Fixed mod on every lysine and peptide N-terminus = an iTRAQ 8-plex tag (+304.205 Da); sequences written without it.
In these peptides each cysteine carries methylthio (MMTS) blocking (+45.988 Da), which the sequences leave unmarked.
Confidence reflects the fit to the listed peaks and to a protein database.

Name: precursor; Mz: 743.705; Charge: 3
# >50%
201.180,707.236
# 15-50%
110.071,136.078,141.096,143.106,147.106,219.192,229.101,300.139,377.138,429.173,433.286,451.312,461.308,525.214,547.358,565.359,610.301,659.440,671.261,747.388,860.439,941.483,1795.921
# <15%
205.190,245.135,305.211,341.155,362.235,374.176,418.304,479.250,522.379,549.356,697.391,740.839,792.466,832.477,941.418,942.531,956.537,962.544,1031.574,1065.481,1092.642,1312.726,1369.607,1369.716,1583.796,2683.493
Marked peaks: {"451.312": "y1 +K", "941.483": "y5", "362.235": "b1 +G", "461.308": "b2 +V", "610.301": "b3 +C", "374.176": "b4²⁺ +H", "860.439": "b5 +I", "479.250": "b6²⁺ +P", "300.139": "PMA internal", "110.071": "immonium H", "305.211": "cleaved tag"}
Interpretation: GVCHIPMAEPFCPK (99%)
Modified residues: only the fixed ones; Theoretical neutral mass: 2228.0898 Da; Backbone bonds with an ion: 8 of 13; Protein: S-methyl-5'-thioadenosine phosphorylase (MTAP, Q13126); Protein positions: 134-147

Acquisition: This sample is of Homo sapiens origin. Sample conditions: strain: Calu-3; material: cells. Digestion protease: trypsin. Recorded on TripleTOF 5600.